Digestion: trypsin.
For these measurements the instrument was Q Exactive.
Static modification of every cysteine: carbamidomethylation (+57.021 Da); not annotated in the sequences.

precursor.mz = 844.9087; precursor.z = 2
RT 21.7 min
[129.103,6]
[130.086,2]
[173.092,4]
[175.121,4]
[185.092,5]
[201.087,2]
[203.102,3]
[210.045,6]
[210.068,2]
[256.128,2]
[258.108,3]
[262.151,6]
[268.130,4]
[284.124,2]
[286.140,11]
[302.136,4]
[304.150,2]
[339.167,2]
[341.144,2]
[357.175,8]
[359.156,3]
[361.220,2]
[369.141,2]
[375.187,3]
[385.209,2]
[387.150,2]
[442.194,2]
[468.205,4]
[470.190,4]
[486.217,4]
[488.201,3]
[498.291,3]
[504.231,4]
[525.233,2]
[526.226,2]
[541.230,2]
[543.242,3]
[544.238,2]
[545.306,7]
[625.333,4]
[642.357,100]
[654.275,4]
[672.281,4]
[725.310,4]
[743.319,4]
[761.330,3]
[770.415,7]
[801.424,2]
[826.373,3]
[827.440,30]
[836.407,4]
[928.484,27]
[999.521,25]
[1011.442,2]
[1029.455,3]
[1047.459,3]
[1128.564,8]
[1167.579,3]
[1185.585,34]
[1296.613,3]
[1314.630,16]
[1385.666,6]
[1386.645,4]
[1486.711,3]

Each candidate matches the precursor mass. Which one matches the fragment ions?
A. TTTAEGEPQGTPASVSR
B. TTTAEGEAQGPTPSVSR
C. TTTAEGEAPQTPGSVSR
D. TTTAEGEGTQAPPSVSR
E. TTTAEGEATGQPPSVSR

E fits best. Matched b and y ions: 13 for A, 16 for B, 15 for C, 16 for D and 20 for E.

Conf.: confident, 99%
Fragment ions: 173.092: int. TA, 175.121: y1, 185.092: b2-H2O, 201.087: int. AE, 203.102: b2, 258.108: int. AEG, 262.151: y2, 284.124: int. TAE-H2O, 286.140: b3-H2O, 302.136: int. TAE, 304.150: b3, 357.175: b4-H2O, 359.156: int. TAEG, 361.220: y3, 375.187: b4, 387.150: int. AEGE, 486.217: b5-H2O, 504.231: b5, 543.242: b6-H2O, 545.306: y5, 625.333: y6-NH3, 642.357: y6, 672.281: b7-H2O, 743.319: b8-H2O, 761.330: b8, 770.415: y7, 827.440: y8, 928.484: y9, 999.521: y10, 1029.455: b11-H2O, 1047.459: b11, 1128.564: y11, 1167.579: y12-H2O, 1185.585: y12, 1296.613: y13-H2O, 1314.630: y13, 1385.666: y14, 1486.711: y15